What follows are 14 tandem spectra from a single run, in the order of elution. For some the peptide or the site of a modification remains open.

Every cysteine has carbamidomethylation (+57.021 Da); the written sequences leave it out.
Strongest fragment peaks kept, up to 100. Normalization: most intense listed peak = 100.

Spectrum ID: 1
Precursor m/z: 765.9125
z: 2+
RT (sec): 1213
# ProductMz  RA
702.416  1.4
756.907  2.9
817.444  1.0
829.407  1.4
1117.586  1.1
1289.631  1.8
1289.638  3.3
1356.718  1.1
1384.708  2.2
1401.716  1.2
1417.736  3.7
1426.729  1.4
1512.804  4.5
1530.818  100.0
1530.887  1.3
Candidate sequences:
- LKGN(deam)GGSVDVKDNVK 85%
Peak assignments: {"702.416": "y6", "817.444": "y7", "1117.586": "y11", "1289.631": "y13", "1417.736": "y14", "829.407": "b9", "1384.708": "b14", "1356.718": "a14", "756.907": "prec-H2O^2+", "1530.818": "prec"}

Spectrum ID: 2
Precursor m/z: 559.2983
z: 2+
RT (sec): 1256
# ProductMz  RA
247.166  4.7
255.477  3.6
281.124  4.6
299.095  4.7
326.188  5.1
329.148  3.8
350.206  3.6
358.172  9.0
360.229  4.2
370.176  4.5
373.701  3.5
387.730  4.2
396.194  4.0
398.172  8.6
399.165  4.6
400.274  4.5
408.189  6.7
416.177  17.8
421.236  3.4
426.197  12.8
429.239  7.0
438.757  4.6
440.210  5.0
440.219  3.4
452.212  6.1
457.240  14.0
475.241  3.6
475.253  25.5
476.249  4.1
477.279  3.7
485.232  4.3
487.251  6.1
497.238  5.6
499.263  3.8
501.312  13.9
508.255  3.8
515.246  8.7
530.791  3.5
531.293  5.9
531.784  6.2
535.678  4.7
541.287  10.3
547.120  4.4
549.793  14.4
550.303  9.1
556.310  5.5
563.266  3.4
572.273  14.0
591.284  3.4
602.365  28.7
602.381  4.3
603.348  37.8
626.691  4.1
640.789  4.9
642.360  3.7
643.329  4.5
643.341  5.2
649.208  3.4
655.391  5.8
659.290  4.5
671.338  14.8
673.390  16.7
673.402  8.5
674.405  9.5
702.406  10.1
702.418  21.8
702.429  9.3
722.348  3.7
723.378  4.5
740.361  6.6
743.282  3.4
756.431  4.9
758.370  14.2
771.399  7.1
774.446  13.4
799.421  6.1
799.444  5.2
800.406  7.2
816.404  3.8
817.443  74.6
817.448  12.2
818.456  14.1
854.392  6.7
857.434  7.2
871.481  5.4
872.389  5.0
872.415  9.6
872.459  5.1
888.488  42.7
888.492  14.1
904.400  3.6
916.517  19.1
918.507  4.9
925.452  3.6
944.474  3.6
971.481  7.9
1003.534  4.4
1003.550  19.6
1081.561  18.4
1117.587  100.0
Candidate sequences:
- GGSVDVKDNVK 99%
Peak assignments: {"360.229": "y3", "475.253": "y4", "603.348": "y5", "702.418": "y6", "817.443": "y7", "916.517": "y8", "1003.534": "y9", "530.791": "y10^2+", "416.177": "b5", "515.246": "b6", "643.341": "b7", "758.370": "b8", "872.415": "b9", "971.481": "b10", "457.240": "y4-H2O", "800.406": "y7-NH3", "398.172": "b5-H2O", "497.238": "b6-H2O", "740.361": "b8-H2O", "854.392": "b9-H2O", "487.251": "a6", "1117.587": "prec", "329.148": "internal-DNV", "358.172": "internal-KDN"}

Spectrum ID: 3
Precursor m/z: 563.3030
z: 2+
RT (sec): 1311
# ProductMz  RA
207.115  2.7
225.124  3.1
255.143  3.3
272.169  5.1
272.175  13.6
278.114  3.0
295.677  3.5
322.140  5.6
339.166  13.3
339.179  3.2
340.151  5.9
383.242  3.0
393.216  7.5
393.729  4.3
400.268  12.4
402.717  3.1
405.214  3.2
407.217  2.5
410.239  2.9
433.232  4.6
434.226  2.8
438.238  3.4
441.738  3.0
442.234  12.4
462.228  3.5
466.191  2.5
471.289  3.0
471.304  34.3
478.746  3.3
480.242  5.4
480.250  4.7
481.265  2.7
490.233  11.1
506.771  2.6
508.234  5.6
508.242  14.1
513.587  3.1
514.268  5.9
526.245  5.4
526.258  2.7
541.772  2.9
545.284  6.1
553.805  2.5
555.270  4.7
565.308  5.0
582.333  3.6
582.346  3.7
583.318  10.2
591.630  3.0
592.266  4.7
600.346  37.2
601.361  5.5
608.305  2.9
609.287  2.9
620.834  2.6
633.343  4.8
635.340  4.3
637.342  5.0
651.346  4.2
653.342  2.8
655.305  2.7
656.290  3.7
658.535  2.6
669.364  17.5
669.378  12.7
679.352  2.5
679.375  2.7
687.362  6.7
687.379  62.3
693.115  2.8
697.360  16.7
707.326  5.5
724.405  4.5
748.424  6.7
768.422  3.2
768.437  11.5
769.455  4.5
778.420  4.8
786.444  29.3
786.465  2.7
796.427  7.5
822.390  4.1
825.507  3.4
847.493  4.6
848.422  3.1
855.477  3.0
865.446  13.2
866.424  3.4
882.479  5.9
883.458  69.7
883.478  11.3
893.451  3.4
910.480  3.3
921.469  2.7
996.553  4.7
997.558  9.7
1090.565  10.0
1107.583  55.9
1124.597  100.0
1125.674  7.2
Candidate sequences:
- ELN(-nh3)VSEAKPR 75%
Peak assignments: {"272.169": "y2", "400.268": "y3", "471.304": "y4", "600.346": "y5", "687.379": "y6", "786.444": "y7", "393.729": "y7^2+", "883.458": "y8", "442.234": "y8^2+", "996.553": "y9", "340.151": "b3", "526.245": "b5", "655.305": "b6", "255.143": "y2-NH3", "383.242": "y3-NH3", "582.333": "y5-H2O", "583.318": "y5-NH3", "669.364": "y6-H2O", "768.437": "y7-H2O", "865.446": "y8-H2O", "866.424": "y8-NH3", "433.232": "y8-H2O^2+", "225.124": "b2-H2O", "322.140": "b3-H2O", "508.242": "b5-H2O"}

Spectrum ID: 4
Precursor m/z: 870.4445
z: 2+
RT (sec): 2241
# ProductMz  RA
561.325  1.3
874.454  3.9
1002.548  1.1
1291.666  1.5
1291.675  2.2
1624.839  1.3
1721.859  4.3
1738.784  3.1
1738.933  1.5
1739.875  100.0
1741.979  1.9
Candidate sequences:
- DSFVSTTKPTDEAITK 90%
Peak assignments: {"561.325": "y5", "874.454": "y8", "1002.548": "y9", "1291.675": "y12", "1624.839": "y15", "1739.875": "prec"}

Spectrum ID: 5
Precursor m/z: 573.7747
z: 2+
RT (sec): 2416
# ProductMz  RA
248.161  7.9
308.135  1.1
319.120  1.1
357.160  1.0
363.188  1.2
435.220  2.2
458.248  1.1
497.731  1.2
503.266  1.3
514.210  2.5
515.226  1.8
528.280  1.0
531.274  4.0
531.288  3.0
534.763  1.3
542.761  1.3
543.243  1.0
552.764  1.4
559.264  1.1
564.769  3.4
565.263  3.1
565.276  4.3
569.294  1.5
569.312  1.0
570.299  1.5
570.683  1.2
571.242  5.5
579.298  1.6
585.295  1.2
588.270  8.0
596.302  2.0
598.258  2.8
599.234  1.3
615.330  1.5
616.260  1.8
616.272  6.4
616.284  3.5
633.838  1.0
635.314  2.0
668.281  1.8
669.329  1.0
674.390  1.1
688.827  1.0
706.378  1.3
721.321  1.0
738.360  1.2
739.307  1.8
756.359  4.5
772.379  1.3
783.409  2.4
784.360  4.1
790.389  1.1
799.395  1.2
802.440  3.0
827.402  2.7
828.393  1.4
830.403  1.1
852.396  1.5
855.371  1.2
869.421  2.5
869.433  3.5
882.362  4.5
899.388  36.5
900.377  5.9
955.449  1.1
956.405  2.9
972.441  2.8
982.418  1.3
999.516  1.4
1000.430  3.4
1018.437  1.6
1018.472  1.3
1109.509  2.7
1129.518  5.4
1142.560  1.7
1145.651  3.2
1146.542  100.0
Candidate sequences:
- RDENTPADTK 99%
Peak assignments: {"248.161": "y2", "363.188": "y3", "531.274": "y5", "515.226": "b4", "616.272": "b5", "357.160": "b6^2+", "784.360": "b7", "899.388": "b8", "1000.430": "b9", "972.441": "y9-H2O", "598.258": "b5-H2O", "599.234": "b5-NH3", "882.362": "b8-NH3", "982.418": "b9-H2O", "564.769": "prec-H2O^2+", "565.263": "prec-NH3^2+", "1146.542": "prec", "565.276": "prec-H2O^2+ isotope"}

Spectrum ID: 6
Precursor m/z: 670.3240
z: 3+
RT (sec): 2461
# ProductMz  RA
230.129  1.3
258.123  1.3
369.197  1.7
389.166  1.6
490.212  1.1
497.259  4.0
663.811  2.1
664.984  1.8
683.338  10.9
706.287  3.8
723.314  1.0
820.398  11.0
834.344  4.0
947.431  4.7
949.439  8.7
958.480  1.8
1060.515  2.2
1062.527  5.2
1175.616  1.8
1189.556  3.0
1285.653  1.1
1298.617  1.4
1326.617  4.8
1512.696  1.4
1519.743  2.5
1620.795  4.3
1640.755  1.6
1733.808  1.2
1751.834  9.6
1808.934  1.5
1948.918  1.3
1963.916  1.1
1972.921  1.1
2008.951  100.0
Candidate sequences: unidentified

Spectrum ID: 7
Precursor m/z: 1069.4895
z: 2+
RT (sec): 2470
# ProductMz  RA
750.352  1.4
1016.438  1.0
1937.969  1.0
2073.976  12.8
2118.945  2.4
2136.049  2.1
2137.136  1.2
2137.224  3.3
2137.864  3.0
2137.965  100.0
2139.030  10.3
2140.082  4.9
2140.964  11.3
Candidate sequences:
- M(ox)IQVFDGEKGYFDQMGQK selected as M+1 45%
Peak assignments: {"1016.438": "y8", "750.352": "b6"}

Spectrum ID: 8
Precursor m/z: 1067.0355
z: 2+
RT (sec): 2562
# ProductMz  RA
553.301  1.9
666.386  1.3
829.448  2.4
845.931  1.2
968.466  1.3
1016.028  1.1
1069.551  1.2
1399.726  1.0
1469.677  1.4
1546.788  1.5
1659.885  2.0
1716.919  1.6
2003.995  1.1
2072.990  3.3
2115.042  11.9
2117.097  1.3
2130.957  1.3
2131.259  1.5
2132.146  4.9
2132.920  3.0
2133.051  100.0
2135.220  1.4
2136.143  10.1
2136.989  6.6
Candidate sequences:
- EGTEGLFSNGQAIYLYDKK 90%
Peak assignments: {"553.301": "y4", "666.386": "y5", "829.448": "y6", "1399.726": "y12", "1546.788": "y13", "1659.885": "y14", "1716.919": "y15", "2003.995": "y18", "2133.051": "prec"}

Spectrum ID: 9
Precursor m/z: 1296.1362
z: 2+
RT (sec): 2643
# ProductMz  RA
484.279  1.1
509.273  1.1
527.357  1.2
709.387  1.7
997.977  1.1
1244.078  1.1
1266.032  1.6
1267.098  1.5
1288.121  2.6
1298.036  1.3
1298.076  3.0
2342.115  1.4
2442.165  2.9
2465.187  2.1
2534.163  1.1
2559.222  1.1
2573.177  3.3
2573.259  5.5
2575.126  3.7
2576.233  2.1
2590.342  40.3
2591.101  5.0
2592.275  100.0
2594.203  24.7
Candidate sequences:
- LQELIQNVNSSSDPDQ(deam)ISIYAQK 15%
- LQELIQN(deam)VNSSSDPDQISIYAQK 15%
- LQELIQNVN(deam)SSSDPDQISIYAQK 10%
- LQELIQ(deam)NVNSSSDPDQISIYAQK 10%
These differ only in where the modification sits.
Peak assignments (best match): {"509.273": "y4", "709.387": "y6", "997.977": "y18^2+", "484.279": "b4"}

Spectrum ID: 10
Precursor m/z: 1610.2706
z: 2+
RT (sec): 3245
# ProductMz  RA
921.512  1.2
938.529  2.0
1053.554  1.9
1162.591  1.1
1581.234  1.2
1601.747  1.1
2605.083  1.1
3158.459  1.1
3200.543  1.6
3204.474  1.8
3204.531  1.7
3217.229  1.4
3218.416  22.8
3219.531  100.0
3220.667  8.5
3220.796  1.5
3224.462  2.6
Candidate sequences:
- VQ(deam)NALGQIIN(deam)GYYDSGTNFPANYSIDVQR 20%
- VQNALGQ(deam)IIN(deam)GYYDSGTNFPANYSIDVQR 20%
- VQN(deam)ALGQIIN(deam)GYYDSGTNFPANYSIDVQR 15%
These differ only in where the modification sits.
Peak assignments (best match): {"1162.591": "y10", "938.529": "b9", "1053.554": "b10", "921.512": "b9-NH3", "1601.747": "prec-NH3^2+", "3219.531": "prec"}

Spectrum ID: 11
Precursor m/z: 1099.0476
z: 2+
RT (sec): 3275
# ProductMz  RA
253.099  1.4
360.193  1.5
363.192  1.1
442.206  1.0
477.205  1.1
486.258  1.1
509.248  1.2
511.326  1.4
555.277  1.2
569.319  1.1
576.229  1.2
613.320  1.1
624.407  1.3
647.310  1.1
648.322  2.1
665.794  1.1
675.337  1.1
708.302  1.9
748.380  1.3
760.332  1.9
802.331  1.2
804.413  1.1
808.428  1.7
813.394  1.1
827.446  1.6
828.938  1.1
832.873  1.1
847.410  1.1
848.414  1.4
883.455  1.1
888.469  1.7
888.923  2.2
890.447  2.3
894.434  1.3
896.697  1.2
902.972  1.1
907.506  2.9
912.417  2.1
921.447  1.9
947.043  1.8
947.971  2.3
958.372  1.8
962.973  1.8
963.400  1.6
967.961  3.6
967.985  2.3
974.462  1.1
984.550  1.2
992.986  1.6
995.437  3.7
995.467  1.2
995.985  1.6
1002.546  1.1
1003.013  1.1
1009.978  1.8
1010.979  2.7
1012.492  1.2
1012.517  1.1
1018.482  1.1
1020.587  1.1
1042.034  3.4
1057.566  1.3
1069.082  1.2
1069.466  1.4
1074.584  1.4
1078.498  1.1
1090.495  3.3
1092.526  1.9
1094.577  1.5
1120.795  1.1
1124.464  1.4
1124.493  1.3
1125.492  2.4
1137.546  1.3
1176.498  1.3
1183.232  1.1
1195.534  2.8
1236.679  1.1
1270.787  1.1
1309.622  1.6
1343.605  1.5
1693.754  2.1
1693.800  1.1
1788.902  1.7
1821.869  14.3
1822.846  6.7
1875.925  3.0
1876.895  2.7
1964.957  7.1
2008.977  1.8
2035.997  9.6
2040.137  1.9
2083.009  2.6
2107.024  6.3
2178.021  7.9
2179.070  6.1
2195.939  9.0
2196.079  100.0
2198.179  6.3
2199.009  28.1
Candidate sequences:
- VYLPSDTIIAESFNN(deam)EVER 40%
- VYLPSDTIIAESFN(deam)NEVER 5%
These differ only in where the modification sits.
Peak assignments (best match): {"647.310": "y5", "995.437": "y8", "1124.493": "y9", "1195.534": "y10", "1821.869": "y16", "967.961": "y17^2+", "675.337": "b6", "1002.546": "b9", "984.550": "b9-H2O", "1875.925": "b17-H2O", "1876.895": "b17-NH3"}

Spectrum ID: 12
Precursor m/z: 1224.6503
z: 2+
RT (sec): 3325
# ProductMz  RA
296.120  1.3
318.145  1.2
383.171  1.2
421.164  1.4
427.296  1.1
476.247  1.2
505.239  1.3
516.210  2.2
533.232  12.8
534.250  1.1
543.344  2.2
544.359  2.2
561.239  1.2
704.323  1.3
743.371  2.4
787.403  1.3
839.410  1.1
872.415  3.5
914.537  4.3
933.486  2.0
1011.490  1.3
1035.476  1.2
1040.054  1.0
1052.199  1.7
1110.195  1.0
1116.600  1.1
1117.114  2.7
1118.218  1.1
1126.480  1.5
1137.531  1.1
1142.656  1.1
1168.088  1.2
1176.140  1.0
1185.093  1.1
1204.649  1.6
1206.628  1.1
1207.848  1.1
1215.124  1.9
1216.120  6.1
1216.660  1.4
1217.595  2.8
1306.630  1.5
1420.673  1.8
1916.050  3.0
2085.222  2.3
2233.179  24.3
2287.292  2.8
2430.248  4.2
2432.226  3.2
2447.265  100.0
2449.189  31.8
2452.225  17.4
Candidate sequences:
- TNPGYPIEYTAVN(deam)IGSNLPVTVK 45%
- TNPGYPIEYTAVNIGSNLPVTVK selected as M+1 25%
- TNPGYPIEYTAVNIGSN(deam)LPVTVK 10%
Peak assignments (best match): {"543.344": "y5", "914.537": "y9", "1142.656": "y11", "1916.050": "y18", "1040.054": "y19^2+", "2233.179": "y21", "533.232": "b5", "743.371": "b7", "872.415": "b8", "1035.476": "b9", "1306.630": "b12", "296.120": "b3-NH3", "516.210": "b5-NH3", "505.239": "a5", "1216.120": "prec-NH3^2+", "318.145": "internal-PGY"}

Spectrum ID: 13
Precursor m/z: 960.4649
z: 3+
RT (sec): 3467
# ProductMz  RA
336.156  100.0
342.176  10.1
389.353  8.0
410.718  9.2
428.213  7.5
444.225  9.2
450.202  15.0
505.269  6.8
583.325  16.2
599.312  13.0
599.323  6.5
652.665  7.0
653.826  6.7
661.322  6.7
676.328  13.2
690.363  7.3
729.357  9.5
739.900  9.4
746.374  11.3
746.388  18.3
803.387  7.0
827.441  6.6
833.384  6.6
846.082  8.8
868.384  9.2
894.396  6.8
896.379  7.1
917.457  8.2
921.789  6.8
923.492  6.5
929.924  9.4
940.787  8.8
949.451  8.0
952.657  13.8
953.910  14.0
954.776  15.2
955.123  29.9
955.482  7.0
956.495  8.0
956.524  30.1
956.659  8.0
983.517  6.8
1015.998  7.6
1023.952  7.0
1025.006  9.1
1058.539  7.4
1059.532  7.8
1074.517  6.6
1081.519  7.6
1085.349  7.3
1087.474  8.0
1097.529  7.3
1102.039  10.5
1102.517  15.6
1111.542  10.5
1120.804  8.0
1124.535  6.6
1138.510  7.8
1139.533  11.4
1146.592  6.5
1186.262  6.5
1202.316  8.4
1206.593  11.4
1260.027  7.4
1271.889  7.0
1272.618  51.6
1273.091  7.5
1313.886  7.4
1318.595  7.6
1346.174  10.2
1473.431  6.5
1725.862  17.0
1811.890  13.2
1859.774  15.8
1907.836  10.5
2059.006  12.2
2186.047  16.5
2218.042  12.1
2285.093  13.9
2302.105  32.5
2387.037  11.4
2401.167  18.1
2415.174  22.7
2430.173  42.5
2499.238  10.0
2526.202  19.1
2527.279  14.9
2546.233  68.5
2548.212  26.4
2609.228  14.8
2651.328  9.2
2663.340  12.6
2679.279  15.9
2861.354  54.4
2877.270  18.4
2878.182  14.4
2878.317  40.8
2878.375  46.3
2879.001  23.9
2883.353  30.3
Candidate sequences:
- AGKNEVFPIPLDAMNQSN(deam)GAFVQNPGY 75%
Peak assignments: {"336.156": "y3", "450.202": "y4", "599.312": "b6", "746.388": "b7", "956.524": "b9", "1725.862": "b16", "1102.039": "b21^2+", "2302.105": "b22", "2430.173": "b23", "1272.618": "b24^2+", "729.357": "b7-NH3", "2186.047": "b21-NH3", "2285.093": "b22-NH3", "1206.593": "b23-H2O^2+", "2526.202": "b24-H2O", "954.776": "prec-NH3^3+", "342.176": "internal-VQN"}

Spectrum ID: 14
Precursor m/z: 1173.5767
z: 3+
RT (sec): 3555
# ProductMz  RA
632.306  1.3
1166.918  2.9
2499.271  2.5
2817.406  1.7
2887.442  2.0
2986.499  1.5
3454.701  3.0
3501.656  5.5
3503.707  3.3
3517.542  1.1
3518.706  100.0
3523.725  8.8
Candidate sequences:
- SVSMQVAAMN(deam)PIALDETAVSQETIDKELEIER 35%
- SVSMQVAAMNPIALDETAVSQ(deam)ETIDKELEIER 15%
These differ only in where the modification sits.
Peak assignments (best match): {"2499.271": "y22", "2887.442": "y26", "2986.499": "y27", "632.306": "b6", "3518.706": "prec"}

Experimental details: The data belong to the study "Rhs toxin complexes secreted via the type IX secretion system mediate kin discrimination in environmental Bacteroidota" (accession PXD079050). The sample under study is from Chryseobacterium nematophagum. Recorded for this sample: material: culture supernatant (secreted proteins); time: overnight culture; extract: TCA precipitation. Enzymatic digestion was performed using trypsin. Mass spectrometer used: timsTOF HT.